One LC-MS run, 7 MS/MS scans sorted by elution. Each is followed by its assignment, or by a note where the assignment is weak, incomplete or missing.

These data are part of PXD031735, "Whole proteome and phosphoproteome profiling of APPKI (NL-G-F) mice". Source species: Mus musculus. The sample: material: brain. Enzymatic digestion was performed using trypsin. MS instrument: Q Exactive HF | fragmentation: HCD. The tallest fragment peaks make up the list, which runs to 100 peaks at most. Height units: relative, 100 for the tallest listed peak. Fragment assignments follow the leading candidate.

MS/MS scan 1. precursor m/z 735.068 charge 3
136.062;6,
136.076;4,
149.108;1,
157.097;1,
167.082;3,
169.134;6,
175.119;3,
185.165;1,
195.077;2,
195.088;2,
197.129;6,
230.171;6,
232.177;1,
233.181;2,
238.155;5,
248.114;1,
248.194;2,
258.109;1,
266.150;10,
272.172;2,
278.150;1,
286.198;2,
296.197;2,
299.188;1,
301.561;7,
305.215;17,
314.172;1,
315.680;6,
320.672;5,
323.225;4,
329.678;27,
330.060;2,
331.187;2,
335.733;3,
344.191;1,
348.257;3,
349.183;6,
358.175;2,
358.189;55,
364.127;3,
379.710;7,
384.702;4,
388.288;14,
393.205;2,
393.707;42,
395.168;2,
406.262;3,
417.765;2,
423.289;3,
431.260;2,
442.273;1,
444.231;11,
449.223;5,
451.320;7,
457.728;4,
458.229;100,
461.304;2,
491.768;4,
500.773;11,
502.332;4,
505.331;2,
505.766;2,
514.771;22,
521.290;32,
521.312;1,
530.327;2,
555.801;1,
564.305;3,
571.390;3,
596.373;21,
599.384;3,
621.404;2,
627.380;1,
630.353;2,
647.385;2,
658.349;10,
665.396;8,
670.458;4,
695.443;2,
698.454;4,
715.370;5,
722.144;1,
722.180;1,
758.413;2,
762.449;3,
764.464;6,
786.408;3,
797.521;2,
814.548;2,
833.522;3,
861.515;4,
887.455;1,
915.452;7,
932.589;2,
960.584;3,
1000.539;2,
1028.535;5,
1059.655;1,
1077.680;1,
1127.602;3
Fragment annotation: 136.08 imm(Y) | 169.13 int PV-CO | 195.09 int HG | 197.13 int PV | 258.11 int GAE | 296.20 y3-H2O | 305.22 tag ion | 314.17 int AEI | 320.67 b3-H2O++ | 329.68 b3++ | 349.18 b4-H2O++ | 358.19 b4++ | 364.13 int S[Phospho]PV | 384.70 b5-H2O++ | 393.71 b5++ | 395.17 int HGAE | 406.26 b1 | 449.22 b6-H2O++ | 458.23 b6++ | 505.77 b7-H2O++ | 514.77 b7++ | 521.29 b2 | 564.31 b8++ | 596.37 int YK[TMTpro] | 630.35 a3 | 658.35 b3 | 695.44 int VYK[TMTpro] | 715.37 b4 | 758.41 a5 | 786.41 b5 | 887.46 a6 | 915.45 b6 | 1000.54 a7 | 1028.54 b7 | 1127.60 b8
Best hit: [TMTpro]-TDHGAEIVYK[TMTpro]S[Phospho]PVV [0.80]; else [TMTpro]-TDHGAEIVY[Phospho]K[TMTpro]SPVV [0.10]; else anything else [0.10]
The peaks do not settle the modification site.
Observed mass: 2202.182 Da

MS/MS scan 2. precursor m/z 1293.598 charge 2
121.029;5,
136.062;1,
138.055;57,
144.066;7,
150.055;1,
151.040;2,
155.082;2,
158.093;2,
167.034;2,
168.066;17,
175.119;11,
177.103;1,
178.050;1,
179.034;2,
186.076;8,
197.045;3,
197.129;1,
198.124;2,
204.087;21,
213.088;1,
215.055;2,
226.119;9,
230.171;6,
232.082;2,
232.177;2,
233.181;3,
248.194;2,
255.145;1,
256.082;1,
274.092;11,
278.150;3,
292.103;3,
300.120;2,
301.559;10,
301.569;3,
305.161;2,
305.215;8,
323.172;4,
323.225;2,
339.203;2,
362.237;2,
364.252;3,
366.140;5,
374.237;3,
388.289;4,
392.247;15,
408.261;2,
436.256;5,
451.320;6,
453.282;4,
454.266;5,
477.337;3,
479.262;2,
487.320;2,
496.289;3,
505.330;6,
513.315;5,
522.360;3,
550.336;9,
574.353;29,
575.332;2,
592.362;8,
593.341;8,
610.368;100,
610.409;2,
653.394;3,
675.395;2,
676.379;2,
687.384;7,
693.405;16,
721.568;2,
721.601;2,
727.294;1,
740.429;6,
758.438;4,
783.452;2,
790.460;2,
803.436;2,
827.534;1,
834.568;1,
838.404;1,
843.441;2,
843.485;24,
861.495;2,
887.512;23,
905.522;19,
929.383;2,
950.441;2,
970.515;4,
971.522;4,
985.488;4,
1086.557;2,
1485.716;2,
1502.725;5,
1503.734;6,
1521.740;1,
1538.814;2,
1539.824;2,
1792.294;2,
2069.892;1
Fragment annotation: 158.09 y1-NH3 | 175.12 y1 | 300.12 int SPD | 305.22 tag ion | 323.17 int PPQ | 339.20 int PQL | 364.25 a1 | 392.25 b1 | 436.26 int PPQL | 477.34 a2 | 487.32 b2-H2O | 496.29 y4-NH3 | 505.33 b2 | 513.32 y4 | 574.35 b3-H3PO4 | 593.34 y5-NH3 | 610.37 y5 | 693.41 y6-H3PO4 | 758.44 b5-H3PO4 | 790.46 y7-H3PO4 | 838.40 b5-H2O | 887.51 y8-H3PO4 | 970.52 b7-H3PO4 | 971.52 b7-H3PO4 M+1 | 985.49 y8 | 1502.73 b13-H3PO4 | 1503.73 b13-H3PO4 M+1
Best hit: [TMTpro]-SLS[Phospho]PSPDSSTAADPPT[Phospho]PPQLR isolated at M+1 [0.65]; else [TMTpro]-SLSPS[Phospho]PDSSTAADPPT[Phospho]PPQLR isolated at M+1 [0.30]
The peaks do not settle the modification site.
Observed mass: 2585.181 Da (M+1 peak)

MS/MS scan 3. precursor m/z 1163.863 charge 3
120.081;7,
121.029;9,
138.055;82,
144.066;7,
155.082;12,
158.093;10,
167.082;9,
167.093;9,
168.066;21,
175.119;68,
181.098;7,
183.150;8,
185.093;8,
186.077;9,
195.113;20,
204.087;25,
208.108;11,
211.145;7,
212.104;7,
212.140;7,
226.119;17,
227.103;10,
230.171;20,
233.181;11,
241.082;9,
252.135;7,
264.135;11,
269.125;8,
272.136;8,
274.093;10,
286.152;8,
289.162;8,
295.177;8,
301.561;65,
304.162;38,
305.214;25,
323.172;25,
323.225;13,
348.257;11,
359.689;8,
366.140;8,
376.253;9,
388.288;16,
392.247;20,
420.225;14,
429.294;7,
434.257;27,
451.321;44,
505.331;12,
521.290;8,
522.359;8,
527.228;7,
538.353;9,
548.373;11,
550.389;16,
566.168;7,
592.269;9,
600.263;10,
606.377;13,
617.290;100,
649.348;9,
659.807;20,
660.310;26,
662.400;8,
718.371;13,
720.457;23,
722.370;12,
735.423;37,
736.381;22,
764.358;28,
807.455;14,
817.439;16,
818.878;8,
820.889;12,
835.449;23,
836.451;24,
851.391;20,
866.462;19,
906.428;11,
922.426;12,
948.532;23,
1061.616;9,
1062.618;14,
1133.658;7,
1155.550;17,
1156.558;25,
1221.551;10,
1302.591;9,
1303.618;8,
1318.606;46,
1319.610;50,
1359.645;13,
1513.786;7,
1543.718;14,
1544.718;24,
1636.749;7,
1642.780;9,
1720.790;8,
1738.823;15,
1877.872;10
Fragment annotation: 120.08 imm(F) | 158.09 y1-NH3 | 175.12 y1 | 272.14 y2-NH3 | 289.16 y2 | 305.21 tag ion | 323.17 int PPQ | 392.25 b1 | 420.23 int PPPQ | 505.33 b2 | 527.23 int PPSMN | 592.27 y5 | 606.38 b3 | 659.81 y12++ | 660.31 y12++ M+1 | 735.42 b4 | 820.89 y15++ | 866.46 b5 | 906.43 y8 | 1155.55 b8 | 1156.56 b8 M+1 | 1221.55 y11 | 1318.61 y12 | 1319.61 y12 M+1 | 1359.65 b10 | 1543.72 y14 | 1544.72 y14 M+1 | 1720.79 y16-NH3
Best hit: [TMTpro]-SLTEMSSDFGHSS[Phospho]PPPQPPSMNSLSSENR isolated at M+2 [0.70]; else [TMTpro]-SLTEMSSDFGHS[Phospho]SPPPQPPSMNSLSSENR isolated at M+2 [0.25]
The peaks do not settle the modification site.
Observed mass: 3488.567 Da (M+2 peak)

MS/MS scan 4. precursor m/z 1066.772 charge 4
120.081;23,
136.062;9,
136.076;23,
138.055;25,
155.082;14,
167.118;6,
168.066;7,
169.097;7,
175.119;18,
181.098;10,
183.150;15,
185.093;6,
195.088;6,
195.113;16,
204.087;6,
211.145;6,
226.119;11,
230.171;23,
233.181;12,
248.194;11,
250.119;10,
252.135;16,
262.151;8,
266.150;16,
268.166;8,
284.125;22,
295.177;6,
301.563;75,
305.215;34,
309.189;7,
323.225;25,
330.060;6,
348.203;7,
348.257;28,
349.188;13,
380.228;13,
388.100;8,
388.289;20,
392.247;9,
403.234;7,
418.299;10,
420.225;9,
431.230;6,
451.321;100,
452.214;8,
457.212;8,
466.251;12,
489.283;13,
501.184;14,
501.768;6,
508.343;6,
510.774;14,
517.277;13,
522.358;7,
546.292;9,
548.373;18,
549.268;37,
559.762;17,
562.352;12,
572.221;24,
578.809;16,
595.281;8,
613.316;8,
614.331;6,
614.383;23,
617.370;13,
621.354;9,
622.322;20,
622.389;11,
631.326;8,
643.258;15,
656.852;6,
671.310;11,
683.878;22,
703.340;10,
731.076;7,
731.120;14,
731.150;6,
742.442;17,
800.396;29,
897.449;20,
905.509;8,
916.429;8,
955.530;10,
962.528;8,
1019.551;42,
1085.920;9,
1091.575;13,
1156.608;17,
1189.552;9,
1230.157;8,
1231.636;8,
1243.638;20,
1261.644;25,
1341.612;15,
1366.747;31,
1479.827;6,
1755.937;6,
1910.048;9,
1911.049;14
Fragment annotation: 136.08 imm(Y) | 252.14 int PPG | 266.15 int PPA | 268.17 int PLG | 284.13 int PAD | 305.22 tag ion | 309.19 b3-H3PO4++ | 348.20 int PLH | 349.19 int PPPG | 420.23 int PGPPA | 431.23 int PLGY | 451.32 y1 | 452.21 int PAPAD | 501.77 y6-NH3++ | 510.77 b8-H3PO4++ | 517.28 int PPGPPA | 546.29 b9-H3PO4++ | 549.27 int PPAPAD | 559.76 b8++ | 578.81 y7++ | 595.28 b9++ | 614.38 y2 | 617.37 b3-H3PO4 | 683.88 y9++ | 742.44 y3 | 905.51 y4 | 955.53 y14++ | 962.53 y5 | 1019.55 y6 | 1091.58 b9-H3PO4 | 1156.61 y7 | 1189.55 b9 | 1366.75 y9 | 1479.83 y10 | 1910.05 y14 | 1911.05 y14 M+1
Best hit: [TMTpro]-RSS[Phospho]SSSAAAST[Phospho]PPPGPPAPADPLGYLPLHGGYQYK[TMTpro] isolated at M+1 [0.40]; else [TMTpro]-RS[Phospho]SSSSAAAST[Phospho]PPPGPPAPADPLGYLPLHGGYQYK[TMTpro] isolated at M+1 [0.25]; else [TMTpro]-RSS[Phospho]SSSAAAS[Phospho]TPPPGPPAPADPLGYLPLHGGYQYK[TMTpro] isolated at M+1 [0.05]; else anything else [0.30]
The peaks do not settle the modification site.
Observed mass: 4263.059 Da (M+1 peak)

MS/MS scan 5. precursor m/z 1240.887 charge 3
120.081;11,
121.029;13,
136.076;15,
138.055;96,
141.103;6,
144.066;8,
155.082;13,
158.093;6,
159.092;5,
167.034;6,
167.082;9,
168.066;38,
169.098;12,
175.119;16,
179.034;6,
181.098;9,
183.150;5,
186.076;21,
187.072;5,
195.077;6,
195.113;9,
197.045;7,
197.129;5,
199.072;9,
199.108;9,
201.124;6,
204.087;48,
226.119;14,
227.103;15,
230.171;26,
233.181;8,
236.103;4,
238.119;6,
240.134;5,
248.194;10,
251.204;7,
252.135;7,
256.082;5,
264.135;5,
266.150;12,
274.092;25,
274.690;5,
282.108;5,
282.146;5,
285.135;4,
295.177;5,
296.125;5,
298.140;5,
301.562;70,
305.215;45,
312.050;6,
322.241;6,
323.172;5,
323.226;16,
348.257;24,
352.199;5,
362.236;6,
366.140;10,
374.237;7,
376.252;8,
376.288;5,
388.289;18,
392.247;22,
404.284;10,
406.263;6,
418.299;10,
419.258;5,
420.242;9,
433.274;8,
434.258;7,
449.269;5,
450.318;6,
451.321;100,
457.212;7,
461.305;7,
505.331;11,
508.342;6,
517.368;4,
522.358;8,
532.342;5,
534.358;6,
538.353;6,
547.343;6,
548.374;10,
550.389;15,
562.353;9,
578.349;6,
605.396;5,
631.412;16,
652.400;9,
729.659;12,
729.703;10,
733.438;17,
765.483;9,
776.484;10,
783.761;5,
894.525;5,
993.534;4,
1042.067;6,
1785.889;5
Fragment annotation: 120.08 imm(F) | 136.08 imm(Y) | 305.22 tag ion | 392.25 b1 | 451.32 y1 | 505.33 b2 | 550.39 y2 | 652.40 b3 | 765.48 b4 | 776.48 y4 | 894.53 b5
Best hit: [TMTpro]-SLFLEQSSAGQYTNSDEEDGY[Phospho]AS[Phospho]PEVK[TMTpro] isolated at M+1 [0.15]; else [TMTpro]-SLFLEQS[Phospho]SAGQYTNSDEEDGYAS[Phospho]PEVK[TMTpro] isolated at M+1 [0.15]; else [TMTpro]-SLFLEQS[Phospho]S[Phospho]AGQYTN[Deamidated]SDEEDGYASPEVK[TMTpro] [0.10]; else [TMTpro]-SLFLEQSS[Phospho]AGQYTNSDEEDGYAS[Phospho]PEVK[TMTpro] isolated at M+1 [0.05]; else anything else [0.55]
Observed mass: 3719.639 Da (M+1 peak)

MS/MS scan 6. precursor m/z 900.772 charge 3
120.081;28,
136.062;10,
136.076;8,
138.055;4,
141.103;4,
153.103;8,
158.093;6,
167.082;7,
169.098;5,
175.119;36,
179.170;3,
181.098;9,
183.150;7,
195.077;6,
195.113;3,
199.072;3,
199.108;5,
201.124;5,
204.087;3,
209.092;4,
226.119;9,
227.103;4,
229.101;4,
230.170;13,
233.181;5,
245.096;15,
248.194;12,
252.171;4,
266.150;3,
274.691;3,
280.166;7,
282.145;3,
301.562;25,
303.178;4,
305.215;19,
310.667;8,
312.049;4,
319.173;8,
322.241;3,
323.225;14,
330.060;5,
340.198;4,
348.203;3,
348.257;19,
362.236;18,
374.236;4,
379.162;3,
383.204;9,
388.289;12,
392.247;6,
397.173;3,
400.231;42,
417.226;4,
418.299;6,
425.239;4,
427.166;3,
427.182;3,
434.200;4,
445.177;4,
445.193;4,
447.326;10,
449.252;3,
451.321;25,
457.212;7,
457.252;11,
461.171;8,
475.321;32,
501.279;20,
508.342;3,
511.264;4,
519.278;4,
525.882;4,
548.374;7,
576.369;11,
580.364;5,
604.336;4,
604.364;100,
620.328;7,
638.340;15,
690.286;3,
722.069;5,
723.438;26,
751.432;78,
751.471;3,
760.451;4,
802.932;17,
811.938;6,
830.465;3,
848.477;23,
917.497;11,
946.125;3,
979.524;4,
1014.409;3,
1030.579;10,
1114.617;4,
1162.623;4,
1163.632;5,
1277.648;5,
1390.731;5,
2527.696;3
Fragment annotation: 120.08 imm(F) | 158.09 y1-NH3 | 175.12 y1 | 181.10 int TP-H2O | 199.11 int TP | 226.12 int PQ | 229.10 int PM | 303.18 y2 | 305.22 tag ion | 310.67 y5-H2O++ | 348.20 int PIH | 362.24 b1 | 383.20 y3-NH3 | 400.23 y3 | 445.18 int PMTD | 445.19 int TDLD | 447.33 a2 | 449.25 int PIHT | 475.32 b2 | 501.28 y4 | 576.37 a3 | 604.36 b3 | 620.33 y5-H2O | 638.34 y5 | 723.44 a4 | 751.43 b4 | 917.50 y8-H3PO4 | 979.52 b6 | 1030.58 y9-H3PO4
Best hit: [TMTpro]-GLEFPMTDLDM[Oxidation]LS[Phospho]PIHTPQR isolated at M+2 [0.90]; else [TMTpro]-GLEFPMTDLDM[Oxidation]LSPIHT[Phospho]PQR isolated at M+2 [0.10]
The peaks do not settle the modification site.
Observed mass: 2699.294 Da (M+2 peak)

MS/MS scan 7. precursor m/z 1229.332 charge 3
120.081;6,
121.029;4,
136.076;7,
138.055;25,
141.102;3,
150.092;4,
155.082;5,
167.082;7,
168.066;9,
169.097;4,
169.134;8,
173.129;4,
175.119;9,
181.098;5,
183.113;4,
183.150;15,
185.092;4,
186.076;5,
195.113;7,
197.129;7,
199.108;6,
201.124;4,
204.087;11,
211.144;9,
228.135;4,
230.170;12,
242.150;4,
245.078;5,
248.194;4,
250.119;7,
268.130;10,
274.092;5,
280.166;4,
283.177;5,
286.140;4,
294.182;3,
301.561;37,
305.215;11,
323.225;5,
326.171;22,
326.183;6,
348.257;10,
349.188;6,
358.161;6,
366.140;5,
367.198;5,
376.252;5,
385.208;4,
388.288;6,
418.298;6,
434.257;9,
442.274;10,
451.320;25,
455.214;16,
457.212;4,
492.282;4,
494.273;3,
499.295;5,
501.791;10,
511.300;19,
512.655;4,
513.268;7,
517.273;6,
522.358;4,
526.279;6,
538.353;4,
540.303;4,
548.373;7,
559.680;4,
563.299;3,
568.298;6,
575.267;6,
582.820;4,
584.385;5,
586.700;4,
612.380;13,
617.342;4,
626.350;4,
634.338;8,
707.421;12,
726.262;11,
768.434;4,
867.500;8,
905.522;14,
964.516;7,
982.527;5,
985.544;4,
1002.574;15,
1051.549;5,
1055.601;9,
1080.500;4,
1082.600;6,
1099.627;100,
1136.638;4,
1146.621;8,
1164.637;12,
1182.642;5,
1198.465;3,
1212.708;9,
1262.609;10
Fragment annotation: 175.12 y1 | 268.13 int PST-H2O | 286.14 int PST | 294.18 int PVP | 305.22 tag ion | 326.17 int PLD | 326.18 y3-NH3 | 358.16 int LDE | 385.21 int PSTV | 434.26 b6-H3PO4++ | 442.27 b1 | 455.21 int PLDE | 492.28 int PPTPV | 494.27 y5-NH3 | 499.30 b2 | 501.79 y10++ | 511.30 y5 | 513.27 int PSTVQ | 568.30 int PLDEL | 575.27 b8-H2O++ | 584.39 a3 | 612.38 b3 | 626.35 int PSTVQL | 707.42 y7 | 768.43 b5-H3PO4 | 867.50 b6-H3PO4 | 905.52 y9 | 982.53 b7-H3PO4 | 985.54 y10-NH3 | 1002.57 y10 | 1080.50 b7 | 1082.60 y11-NH3 | 1099.63 y11 | 1182.64 b9-H3PO4 | 1212.71 y12 | 1262.61 b9-H2O
Best hit: [TMTpro]-HGLSS[Phospho]VDSLPLDELPSTVQLLPPPTPVPAPAR isolated at M+1 [0.55]; else [TMTpro]-HGLS[Phospho]SVDSLPLDELPSTVQLLPPPTPVPAPAR isolated at M+1 [0.35]
The peaks do not settle the modification site.
Observed mass: 3684.974 Da (M+1 peak)